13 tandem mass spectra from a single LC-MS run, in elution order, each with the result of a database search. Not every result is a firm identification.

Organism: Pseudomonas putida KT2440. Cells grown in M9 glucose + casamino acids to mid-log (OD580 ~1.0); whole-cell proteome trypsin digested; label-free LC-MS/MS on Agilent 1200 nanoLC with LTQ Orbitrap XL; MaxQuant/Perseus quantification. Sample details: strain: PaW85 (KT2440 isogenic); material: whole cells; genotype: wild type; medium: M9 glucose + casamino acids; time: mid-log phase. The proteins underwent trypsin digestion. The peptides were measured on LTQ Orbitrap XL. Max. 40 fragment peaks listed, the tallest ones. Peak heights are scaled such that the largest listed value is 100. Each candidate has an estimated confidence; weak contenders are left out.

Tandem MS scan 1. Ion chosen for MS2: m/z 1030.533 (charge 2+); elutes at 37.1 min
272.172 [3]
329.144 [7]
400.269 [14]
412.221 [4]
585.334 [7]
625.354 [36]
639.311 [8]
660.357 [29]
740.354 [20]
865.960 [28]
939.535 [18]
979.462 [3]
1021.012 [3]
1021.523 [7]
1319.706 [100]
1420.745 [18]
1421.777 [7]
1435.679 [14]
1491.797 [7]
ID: AEQPAAATPPADQPAKDKPR via the M+1 peak
ID confidence: 90%
Competing matches: none
Fragment assignments:
272.172 [3] <y(2)>
329.144 [7] <b(3)>
400.269 [14] <y(3)>
412.221 [4] <int PAKD>
585.334 [7] <?>
625.354 [36] <?>
639.311 [8] <b(7)>
660.357 [29] <y(12)²⁺>
740.354 [20] <b(8)>
865.960 [28] <y(17)²⁺>
939.535 [18] <y(8)>
979.462 [3] <?>
1021.012 [3] <parent-H2O²⁺>
1021.523 [7] <parent-NH3²⁺>
1319.706 [100] <y(12)>
1420.745 [18] <y(13)>
1421.777 [7] <?>
1435.679 [14] <?>
1491.797 [7] <y(14)>

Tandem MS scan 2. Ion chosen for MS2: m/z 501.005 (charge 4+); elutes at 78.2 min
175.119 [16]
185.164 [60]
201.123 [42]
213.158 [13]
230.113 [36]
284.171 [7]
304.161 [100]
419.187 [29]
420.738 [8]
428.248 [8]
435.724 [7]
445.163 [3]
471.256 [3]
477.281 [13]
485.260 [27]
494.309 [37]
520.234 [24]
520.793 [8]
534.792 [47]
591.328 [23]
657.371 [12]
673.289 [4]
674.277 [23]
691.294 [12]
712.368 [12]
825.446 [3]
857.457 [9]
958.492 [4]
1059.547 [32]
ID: DLKAN[+0.9840]GNRVVLEGNTDER
ID confidence: 80%
Competing matches: DLKANGN[+0.9840]RVVLEGNTDER 15%
Fragment assignments, taking the likeliest candidate:
175.119 [16] <y(1)>
185.164 [60] <int VL-CO>
201.123 [42] <a(2)>
213.158 [13] <int VL>
230.113 [36] <?>
284.171 [7] <?>
304.161 [100] <y(2)>
419.187 [29] <y(3)>
420.738 [8] <?>
428.248 [8] <b(4)>
435.724 [7] <b(8)²⁺>
445.163 [3] <?>
471.256 [3] <?>
477.281 [13] <?>
485.260 [27] <b(9)²⁺>
494.309 [37] <?>
520.234 [24] <y(4)>
520.793 [8] <?>
534.792 [47] <b(10)²⁺>
591.328 [23] <b(11)²⁺>
657.371 [12] <?>
673.289 [4] <y(6)-H2O>
674.277 [23] <y(6)-NH3>
691.294 [12] <y(6)>
712.368 [12] <?>
825.446 [3] <?>
857.457 [9] <?>
958.492 [4] <?>
1059.547 [32] <?>

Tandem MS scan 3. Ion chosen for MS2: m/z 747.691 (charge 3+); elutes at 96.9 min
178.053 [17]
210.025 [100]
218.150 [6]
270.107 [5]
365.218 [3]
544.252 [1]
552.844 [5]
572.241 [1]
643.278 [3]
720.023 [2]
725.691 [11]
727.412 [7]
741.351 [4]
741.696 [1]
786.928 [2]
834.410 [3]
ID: GTEFHAGYGVGM[+15.9949]GKDHTLFAK via the M+2 peak
ID confidence: 60%
Competing matches: none
Fragment assignments:
178.053 [17] <?>
210.025 [100] <?>
218.150 [6] <y(2)>
270.107 [5] <b(3)-H2O>
365.218 [3] <y(3)>
544.252 [1] <a(5)>
552.844 [5] <?>
572.241 [1] <b(5)>
643.278 [3] <b(6)>
720.023 [2] <?>
725.691 [11] <parent-CH4SO³⁺>
727.412 [7] <?>
741.351 [4] <parent-NH3³⁺>
741.696 [1] <?>
786.928 [2] <?>
834.410 [3] <y(16)²⁺>

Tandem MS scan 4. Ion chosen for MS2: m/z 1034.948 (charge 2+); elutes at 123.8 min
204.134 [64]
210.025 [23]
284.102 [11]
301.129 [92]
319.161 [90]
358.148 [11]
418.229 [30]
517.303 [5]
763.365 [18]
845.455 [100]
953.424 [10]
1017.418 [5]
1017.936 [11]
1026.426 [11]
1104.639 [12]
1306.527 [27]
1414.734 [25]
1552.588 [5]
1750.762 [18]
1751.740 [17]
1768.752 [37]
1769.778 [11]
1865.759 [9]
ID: YHGYDNEQEAVMDVVN[+0.9840]GK
ID confidence: 90%
Competing matches: none
Fragment assignments:
204.134 [64] <y(2)>
210.025 [23] <?>
284.102 [11] <?>
301.129 [92] <b(2)>
319.161 [90] <y(3)>
358.148 [11] <b(3)>
418.229 [30] <y(4)>
517.303 [5] <y(5)>
763.365 [18] <y(7)>
845.455 [100] <?>
953.424 [10] <y(17)²⁺>
1017.418 [5] <?>
1017.936 [11] <?>
1026.426 [11] <parent-NH3²⁺>
1104.639 [12] <?>
1306.527 [27] <b(11)>
1414.734 [25] <?>
1552.588 [5] <b(13)>
1750.762 [18] <?>
1751.740 [17] <y(16)-NH3>
1768.752 [37] <y(16)>
1769.778 [11] <?>
1865.759 [9] <b(16)>

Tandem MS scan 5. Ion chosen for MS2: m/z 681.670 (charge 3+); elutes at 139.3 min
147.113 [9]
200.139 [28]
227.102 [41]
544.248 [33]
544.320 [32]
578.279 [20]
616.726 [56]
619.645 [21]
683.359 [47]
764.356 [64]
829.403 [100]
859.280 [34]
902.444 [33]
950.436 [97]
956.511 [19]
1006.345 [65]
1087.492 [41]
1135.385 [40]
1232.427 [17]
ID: ADAKGSVEVVHWWTSGGEK
ID confidence: 90%
Competing matches: none
Peptide ends: one end was not made by the enzyme
Fragment assignments:
147.113 [9] <y(1)>
200.139 [28] <int AK>
227.102 [41] <?>
544.248 [33] <y(9)²⁺>
544.320 [32] <?>
578.279 [20] <y(6)>
616.726 [56] <?>
619.645 [21] <y(17)³⁺>
683.359 [47] <?>
764.356 [64] <y(7)>
829.403 [100] <y(15)²⁺>
859.280 [34] <?>
902.444 [33] <?>
950.436 [97] <y(8)>
956.511 [19] <b(10)>
1006.345 [65] <?>
1087.492 [41] <y(9)>
1135.385 [40] <?>
1232.427 [17] <?>

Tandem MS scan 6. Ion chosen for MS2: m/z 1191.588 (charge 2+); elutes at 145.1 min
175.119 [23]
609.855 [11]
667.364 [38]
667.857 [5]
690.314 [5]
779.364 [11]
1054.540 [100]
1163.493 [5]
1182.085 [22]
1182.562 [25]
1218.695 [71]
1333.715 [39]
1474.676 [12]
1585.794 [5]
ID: SADASYLAGPDDIYVSPSQIRR via the M+1 peak
ID confidence: 60%
Competing matches: none
Fragment assignments:
175.119 [23] <y(1)>
609.855 [11] <?>
667.364 [38] <y(11)²⁺>
667.857 [5] <?>
690.314 [5] <b(7)-H2O>
779.364 [11] <b(8)>
1054.540 [100] <y(19)²⁺>
1163.493 [5] <b(12)>
1182.085 [22] <parent-H2O²⁺>
1182.562 [25] <parent-NH3²⁺>
1218.695 [71] <y(10)>
1333.715 [39] <y(11)>
1474.676 [12] <?>
1585.794 [5] <y(14)-NH3>

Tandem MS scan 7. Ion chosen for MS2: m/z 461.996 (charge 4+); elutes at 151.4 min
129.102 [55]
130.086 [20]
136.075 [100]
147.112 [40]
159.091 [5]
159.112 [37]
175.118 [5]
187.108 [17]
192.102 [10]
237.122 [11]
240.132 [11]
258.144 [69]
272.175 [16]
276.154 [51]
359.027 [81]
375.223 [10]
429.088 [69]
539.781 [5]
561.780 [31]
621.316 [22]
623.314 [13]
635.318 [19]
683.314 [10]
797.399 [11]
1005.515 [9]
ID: YTDRFPKVDFLSVEK via the M+1 peak
ID confidence: 90%
Competing matches: none
Fragment assignments:
129.102 [55] <y(1)-H2O>
130.086 [20] <y(1)-NH3>
136.075 [100] <imm Y>
147.112 [40] <y(1)>
159.091 [5] <?>
159.112 [37] <int SV-CO>
175.118 [5] <?>
187.108 [17] <int SV>
192.102 [10] <?>
237.122 [11] <a(2)>
240.132 [11] <?>
258.144 [69] <y(2)-H2O>
272.175 [16] <?>
276.154 [51] <y(2)>
359.027 [81] <?>
375.223 [10] <y(3)>
429.088 [69] <?>
539.781 [5] <?>
561.780 [31] <b(9)²⁺>
621.316 [22] <?>
623.314 [13] <?>
635.318 [19] <b(10)²⁺>
683.314 [10] <b(5)>
797.399 [11] <?>
1005.515 [9] <?>

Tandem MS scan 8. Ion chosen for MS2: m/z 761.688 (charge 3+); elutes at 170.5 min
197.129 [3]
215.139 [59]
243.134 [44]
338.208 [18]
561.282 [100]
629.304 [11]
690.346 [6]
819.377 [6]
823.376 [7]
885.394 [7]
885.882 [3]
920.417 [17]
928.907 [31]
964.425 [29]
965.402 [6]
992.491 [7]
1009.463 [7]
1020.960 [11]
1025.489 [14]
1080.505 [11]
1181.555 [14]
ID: ELLASGAC[+57.0215]YHTASVFDPMSAR
ID confidence: 85%
Competing matches: ELLASGSC[+57.0215]FHTASVFDPMSAR 5%
Fragment assignments, taking the likeliest candidate:
197.129 [3] <?>
215.139 [59] <a(2)>
243.134 [44] <b(2)>
338.208 [18] <b(3)-H2O>
561.282 [100] <y(5)>
629.304 [11] <?>
690.346 [6] <?>
819.377 [6] <?>
823.376 [7] <y(7)>
885.394 [7] <y(16)²⁺>
885.882 [3] <?>
920.417 [17] <?>
928.907 [31] <y(17)²⁺>
964.425 [29] <y(18)²⁺>
965.402 [6] <?>
992.491 [7] <?>
1009.463 [7] <y(9)>
1020.960 [11] <y(19)²⁺>
1025.489 [14] <?>
1080.505 [11] <y(10)>
1181.555 [14] <y(11)>

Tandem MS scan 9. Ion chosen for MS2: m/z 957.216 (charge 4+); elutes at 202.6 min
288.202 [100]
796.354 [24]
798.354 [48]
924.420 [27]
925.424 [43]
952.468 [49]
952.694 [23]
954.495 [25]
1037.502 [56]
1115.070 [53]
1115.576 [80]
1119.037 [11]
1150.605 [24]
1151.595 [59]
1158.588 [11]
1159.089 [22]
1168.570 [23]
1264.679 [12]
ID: FLGEHWAC[+57.0215]ELQHSPLDVVAWHGSNVPYKYDLR via the M+2 peak
ID confidence: 60%
Competing matches: none
Fragment assignments:
288.202 [100] <y(2)>
796.354 [24] <?>
798.354 [48] <b(13)²⁺>
924.420 [27] <b(24)³⁺>
925.424 [43] <?>
952.468 [49] <?>
952.694 [23] <?>
954.495 [25] <y(7)>
1037.502 [56] <?>
1115.070 [53] <y(19)²⁺>
1115.576 [80] <y(19)²⁺ M+1>
1119.037 [11] <?>
1150.605 [24] <?>
1151.595 [59] <?>
1158.588 [11] <y(20)²⁺>
1159.089 [22] <y(20)²⁺ M+1>
1168.570 [23] <?>
1264.679 [12] <?>

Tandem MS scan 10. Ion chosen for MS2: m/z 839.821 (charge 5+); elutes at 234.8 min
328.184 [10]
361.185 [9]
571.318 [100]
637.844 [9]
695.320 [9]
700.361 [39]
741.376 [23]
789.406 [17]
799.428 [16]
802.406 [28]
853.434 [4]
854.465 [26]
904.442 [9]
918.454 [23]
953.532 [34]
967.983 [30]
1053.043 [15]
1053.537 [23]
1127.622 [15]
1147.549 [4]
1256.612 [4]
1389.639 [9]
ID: LVDVAQDLVVTEIDC[+57.0215]GTDQGLVM[+15.9949]TPHIEGGDVVEPLGER via the M+3 peak
ID confidence: 90%
Competing matches: none
Fragment assignments:
328.184 [10] <b(3)>
361.185 [9] <y(3)>
571.318 [100] <y(5)>
637.844 [9] <?>
695.320 [9] <?>
700.361 [39] <y(6)>
741.376 [23] <b(7)>
789.406 [17] <?>
799.428 [16] <y(7)>
802.406 [28] <y(15)²⁺>
853.434 [4] <?>
854.465 [26] <b(8)>
904.442 [9] <?>
918.454 [23] <?>
953.532 [34] <b(9)>
967.983 [30] <?>
1053.043 [15] <?>
1053.537 [23] <?>
1127.622 [15] <?>
1147.549 [4] <?>
1256.612 [4] <y(12)>
1389.639 [9] <?>

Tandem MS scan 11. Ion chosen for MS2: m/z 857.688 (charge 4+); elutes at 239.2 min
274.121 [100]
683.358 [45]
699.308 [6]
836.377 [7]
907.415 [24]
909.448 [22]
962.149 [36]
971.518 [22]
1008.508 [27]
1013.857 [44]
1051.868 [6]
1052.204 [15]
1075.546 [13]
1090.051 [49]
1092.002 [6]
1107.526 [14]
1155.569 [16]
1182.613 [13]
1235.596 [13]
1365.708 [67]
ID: AMAIGVNEYLGKPYQESLLLQSIAHWSQAHA via the M+2 peak
ID confidence: 80%
Competing matches: AMAIGVN[+0.9840]EYLGKPYQESLLLQSIAHWSQAHA via the M+1 peak 10%
Fragment assignments, taking the likeliest candidate:
274.121 [100] <b(3)>
683.358 [45] <?>
699.308 [6] <y(6)>
836.377 [7] <y(7)>
907.415 [24] <y(8)>
909.448 [22] <?>
962.149 [36] <?>
971.518 [22] <?>
1008.508 [27] <?>
1013.857 [44] <y(27)³⁺>
1051.868 [6] <?>
1052.204 [15] <?>
1075.546 [13] <?>
1090.051 [49] <y(19)²⁺>
1092.002 [6] <?>
1107.526 [14] <y(10)>
1155.569 [16] <?>
1182.613 [13] <y(21)²⁺>
1235.596 [13] <y(11)>
1365.708 [67] <?>

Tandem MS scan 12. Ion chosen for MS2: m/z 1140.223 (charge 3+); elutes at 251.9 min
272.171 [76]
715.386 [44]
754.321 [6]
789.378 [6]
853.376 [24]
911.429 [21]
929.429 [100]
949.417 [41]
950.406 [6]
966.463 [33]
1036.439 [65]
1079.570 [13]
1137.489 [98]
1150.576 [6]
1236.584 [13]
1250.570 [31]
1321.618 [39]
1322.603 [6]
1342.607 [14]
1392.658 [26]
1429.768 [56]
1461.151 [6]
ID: GIAGSWEEVPGQM[+15.9949]PDGAVIIAAITSC[+57.0215]TNTSNPR via the M+3 peak
ID confidence: 85%
Competing matches: none
Fragment assignments:
272.171 [76] <y(2)>
715.386 [44] <?>
754.321 [6] <?>
789.378 [6] <y(7)>
853.376 [24] <?>
911.429 [21] <b(9)-H2O>
929.429 [100] <b(9)>
949.417 [41] <y(8)>
950.406 [6] <?>
966.463 [33] <?>
1036.439 [65] <y(9)>
1079.570 [13] <?>
1137.489 [98] <y(10)>
1150.576 [6] <?>
1236.584 [13] <?>
1250.570 [31] <y(11)>
1321.618 [39] <y(12)>
1322.603 [6] <?>
1342.607 [14] <?>
1392.658 [26] <y(13)>
1429.768 [56] <?>
1461.151 [6] <?>

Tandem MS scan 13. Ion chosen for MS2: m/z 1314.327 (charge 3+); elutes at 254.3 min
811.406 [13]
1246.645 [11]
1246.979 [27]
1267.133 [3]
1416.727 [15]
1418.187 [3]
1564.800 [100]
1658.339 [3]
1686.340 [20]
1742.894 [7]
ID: NSPGVLGWPQAPSDWVRPGLMLYGATPFEVAQAEAAR via the M+2 peak
ID confidence: 60%
Competing matches: none
Fragment assignments:
811.406 [13] <b(8)>
1246.645 [11] <y(35)³⁺>
1246.979 [27] <y(35)³⁺ M+1>
1267.133 [3] <y(23)²⁺>
1416.727 [15] <y(26)²⁺>
1418.187 [3] <?>
1564.800 [100] <y(29)²⁺>
1658.339 [3] <?>
1686.340 [20] <y(31)²⁺>
1742.894 [7] <y(32)²⁺>